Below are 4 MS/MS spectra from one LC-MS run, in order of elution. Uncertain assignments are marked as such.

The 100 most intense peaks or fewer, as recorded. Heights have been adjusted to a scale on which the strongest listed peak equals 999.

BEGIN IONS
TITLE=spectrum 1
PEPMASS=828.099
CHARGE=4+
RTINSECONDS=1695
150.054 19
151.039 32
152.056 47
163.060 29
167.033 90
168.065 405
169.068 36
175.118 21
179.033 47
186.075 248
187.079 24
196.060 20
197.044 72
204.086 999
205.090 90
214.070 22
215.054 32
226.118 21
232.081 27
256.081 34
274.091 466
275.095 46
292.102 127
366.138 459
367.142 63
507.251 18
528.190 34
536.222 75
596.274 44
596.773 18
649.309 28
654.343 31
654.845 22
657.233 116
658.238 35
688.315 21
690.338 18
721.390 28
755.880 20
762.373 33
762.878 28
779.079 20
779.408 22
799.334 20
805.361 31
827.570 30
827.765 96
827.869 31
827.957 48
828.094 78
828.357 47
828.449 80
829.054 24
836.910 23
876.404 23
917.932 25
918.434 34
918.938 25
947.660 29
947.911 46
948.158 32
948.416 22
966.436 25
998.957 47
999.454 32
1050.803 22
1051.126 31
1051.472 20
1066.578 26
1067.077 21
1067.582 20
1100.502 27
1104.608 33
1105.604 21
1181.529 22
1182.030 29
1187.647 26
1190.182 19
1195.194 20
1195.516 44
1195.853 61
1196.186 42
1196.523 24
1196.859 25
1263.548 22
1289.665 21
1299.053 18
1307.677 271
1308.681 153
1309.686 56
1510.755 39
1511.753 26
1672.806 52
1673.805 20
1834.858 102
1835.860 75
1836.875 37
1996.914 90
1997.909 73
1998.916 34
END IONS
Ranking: {"GLNVTLSSTGR, glycosylated (about 2205 Da of glycan, composition uncertain)": 0.90}
Assignments: 175.118 (y1), 507.251 (y5), 721.390 (y7), 168.065 (HexNAc-2H2O oxonium), 186.075 (HexNAc-H2O oxonium), 204.086 (HexNAc oxonium), 274.091 (NeuAc-H2O oxonium), 292.102 (NeuAc oxonium), 366.138 (HexHexNAc oxonium), 528.190 (Hex2HexNAc oxonium), 654.343 (Y1(2+)), 657.233 (HexHexNAcNeuAc oxonium), 755.880 (Y2(2+)), 836.910 (Y3(2+)), 917.932 (Y4(2+)), 998.957 (Y5(2+)), 1104.608 (Y0), 1307.677 (Y1), 1510.755 (Y2), 1672.806 (Y3), 1834.858 (Y4), 1996.914 (Y5), 828.094 (precursor(4+)), 169.068 (HexNAc-2H2O oxonium M+1), 187.079 (HexNAc-H2O oxonium M+1), 205.090 (HexNAc oxonium M+1), 275.095 (NeuAc-H2O oxonium M+1), 367.142 (HexHexNAc oxonium M+1), 654.845 (Y1(2+) M+1), 658.238 (HexHexNAcNeuAc oxonium M+1), 918.434 (Y4(2+) M+1), 918.938 (Y4(2+) M+2), 999.454 (Y5(2+) M+1), 1105.604 (Y0 M+1), 1308.681 (Y1 M+1), 1309.686 (Y1 M+2), 1511.753 (Y2 M+1), 1673.805 (Y3 M+1), 1835.860 (Y4 M+1), 1836.875 (Y4 M+2), 1997.909 (Y5 M+1), 1998.916 (Y5 M+2)

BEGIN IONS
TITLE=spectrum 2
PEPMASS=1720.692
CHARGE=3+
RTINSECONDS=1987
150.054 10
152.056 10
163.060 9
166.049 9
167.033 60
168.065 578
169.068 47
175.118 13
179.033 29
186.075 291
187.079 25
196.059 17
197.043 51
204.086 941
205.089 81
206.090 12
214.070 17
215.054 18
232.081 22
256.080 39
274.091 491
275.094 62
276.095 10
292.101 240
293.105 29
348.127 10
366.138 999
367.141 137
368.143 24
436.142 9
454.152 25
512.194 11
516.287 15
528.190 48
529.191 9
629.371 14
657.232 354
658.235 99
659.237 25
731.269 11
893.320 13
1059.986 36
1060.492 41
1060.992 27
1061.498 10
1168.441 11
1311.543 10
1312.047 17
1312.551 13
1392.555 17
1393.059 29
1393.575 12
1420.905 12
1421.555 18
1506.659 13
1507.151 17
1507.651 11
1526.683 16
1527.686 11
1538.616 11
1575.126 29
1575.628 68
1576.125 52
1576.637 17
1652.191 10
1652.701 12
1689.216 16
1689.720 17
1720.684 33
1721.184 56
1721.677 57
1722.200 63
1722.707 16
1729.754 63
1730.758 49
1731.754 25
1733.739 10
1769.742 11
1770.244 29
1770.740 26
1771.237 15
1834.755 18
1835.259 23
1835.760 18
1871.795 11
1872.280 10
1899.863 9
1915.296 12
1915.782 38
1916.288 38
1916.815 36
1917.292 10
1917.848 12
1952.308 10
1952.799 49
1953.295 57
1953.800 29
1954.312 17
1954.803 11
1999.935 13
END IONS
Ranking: unknown

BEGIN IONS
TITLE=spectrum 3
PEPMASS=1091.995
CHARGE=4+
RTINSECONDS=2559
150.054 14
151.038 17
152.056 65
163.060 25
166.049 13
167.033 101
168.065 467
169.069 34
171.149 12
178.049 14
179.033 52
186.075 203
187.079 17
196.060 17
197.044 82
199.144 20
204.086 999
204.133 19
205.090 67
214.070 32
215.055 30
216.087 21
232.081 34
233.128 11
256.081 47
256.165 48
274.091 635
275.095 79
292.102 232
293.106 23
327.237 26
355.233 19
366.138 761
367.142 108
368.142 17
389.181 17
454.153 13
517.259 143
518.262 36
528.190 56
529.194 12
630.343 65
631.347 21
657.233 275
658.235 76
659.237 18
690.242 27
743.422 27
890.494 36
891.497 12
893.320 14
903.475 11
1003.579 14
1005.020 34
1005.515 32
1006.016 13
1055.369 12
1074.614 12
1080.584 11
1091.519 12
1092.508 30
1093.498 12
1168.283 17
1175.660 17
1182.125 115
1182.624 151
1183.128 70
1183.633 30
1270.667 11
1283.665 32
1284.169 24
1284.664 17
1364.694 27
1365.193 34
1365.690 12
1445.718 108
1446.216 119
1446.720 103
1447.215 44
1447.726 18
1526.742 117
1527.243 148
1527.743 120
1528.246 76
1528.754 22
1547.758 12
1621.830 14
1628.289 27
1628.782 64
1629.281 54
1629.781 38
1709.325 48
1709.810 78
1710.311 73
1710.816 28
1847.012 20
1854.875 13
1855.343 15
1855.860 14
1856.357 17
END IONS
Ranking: {"VVGVPYQGN[Glycan:HexNAc4Hex5NeuAc2]ATALFILPSEGK": 0.90}
Cleavages seen: 10 of 20
Assignments: 204.133 (y2), 517.259 (y5), 630.343 (y6), 890.494 (y8), 1003.579 (y9), 1074.614 (y10), 1175.660 (y11), 903.475 (y17(2+)), 199.144 (b2), 256.165 (b3), 355.233 (b4), 1270.667 (b13), 171.149 (a2), 327.237 (a4), 168.065 (HexNAc-2H2O oxonium), 186.075 (HexNAc-H2O oxonium), 204.086 (HexNAc oxonium), 274.091 (NeuAc-H2O oxonium), 292.102 (NeuAc oxonium), 366.138 (HexHexNAc oxonium), 528.190 (Hex2HexNAc oxonium), 657.233 (HexHexNAcNeuAc oxonium), 1080.584 (Y0(2+)), 1182.125 (Y1(2+)), 1283.665 (Y2(2+)), 1364.694 (Y3(2+)), 1445.718 (Y4(2+)), 1526.742 (Y5(2+)), 389.181 (int PYQ), 169.069 (HexNAc-2H2O oxonium M+1), 187.079 (HexNAc-H2O oxonium M+1), 205.090 (HexNAc oxonium M+1), 275.095 (NeuAc-H2O oxonium M+1), 293.106 (NeuAc oxonium M+1), 367.142 (HexHexNAc oxonium M+1), 368.142 (HexHexNAc oxonium M+2), 518.262 (y5 M+1), 529.194 (Hex2HexNAc oxonium M+1), 631.347 (y6 M+1), 658.235 (HexHexNAcNeuAc oxonium M+1), 659.237 (HexHexNAcNeuAc oxonium M+2), 891.497 (y8 M+1), 1182.624 (Y1(2+) M+1), 1183.128 (Y1(2+) M+2), 1183.633 (Y1(2+) M+3), 1284.169 (Y2(2+) M+1), 1284.664 (Y2(2+) M+2), 1365.193 (Y3(2+) M+1), 1365.690 (Y3(2+) M+2), 1446.216 (Y4(2+) M+1), 1446.720 (Y4(2+) M+2), 1447.215 (Y4(2+) M+3), 1527.243 (Y5(2+) M+1), 1527.743 (Y5(2+) M+2), 1528.246 (Y5(2+) M+3)

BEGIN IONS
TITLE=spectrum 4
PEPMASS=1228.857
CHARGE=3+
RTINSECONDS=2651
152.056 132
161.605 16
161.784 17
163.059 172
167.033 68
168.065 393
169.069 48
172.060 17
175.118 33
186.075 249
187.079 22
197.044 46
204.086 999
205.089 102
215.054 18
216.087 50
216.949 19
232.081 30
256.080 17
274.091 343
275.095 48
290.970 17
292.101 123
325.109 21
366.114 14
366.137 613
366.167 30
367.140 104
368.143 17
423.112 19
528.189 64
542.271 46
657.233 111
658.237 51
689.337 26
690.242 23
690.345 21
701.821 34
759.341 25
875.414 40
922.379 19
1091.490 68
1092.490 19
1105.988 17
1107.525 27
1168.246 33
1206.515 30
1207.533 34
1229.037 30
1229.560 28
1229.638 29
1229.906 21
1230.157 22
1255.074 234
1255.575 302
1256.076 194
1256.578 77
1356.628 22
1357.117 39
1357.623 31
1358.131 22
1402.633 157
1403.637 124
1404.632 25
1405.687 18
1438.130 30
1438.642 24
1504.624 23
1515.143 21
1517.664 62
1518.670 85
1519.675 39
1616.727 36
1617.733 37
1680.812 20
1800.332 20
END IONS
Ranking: {"FLNDSIVDPVDSEWFGFYR, glycosylated (about 1378 Da of glycan, composition uncertain)": 0.90}
Assignments: 175.118 (y1), 542.271 (y4), 689.337 (y5), 875.414 (y6), 1091.490 (y8), 1206.515 (y9), 1402.633 (y11), 701.821 (y11(2+)), 1517.664 (y12), 759.341 (y12(2+)), 1616.727 (y13), 168.065 (HexNAc-2H2O oxonium), 186.075 (HexNAc-H2O oxonium), 204.086 (HexNAc oxonium), 366.137 (HexHexNAc oxonium), 528.189 (Hex2HexNAc oxonium), 1255.074 (Y1(2+)), 1518.670 (Y4(2+)), 169.069 (HexNAc-2H2O oxonium M+1), 187.079 (HexNAc-H2O oxonium M+1), 205.089 (HexNAc oxonium M+1), 367.140 (HexHexNAc oxonium M+1), 368.143 (HexHexNAc oxonium M+2), 690.345 (y5 M+1), 1092.490 (y8 M+1), 1255.575 (Y1(2+) M+1), 1256.076 (Y1(2+) M+2), 1256.578 (Y1(2+) M+3), 1403.637 (y11 M+1), 1404.632 (y11 M+2), 1617.733 (y13 M+1)

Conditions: Tissue samples come in paired C and N pieces from nine donors (G2–G10), possibly cancer and adjacent normal tissue. Plasma and RB samples were processed in triplicate with additional pretreatment variants (SMSC, RPR). Digestion was done with trypsin. These are HCD spectra.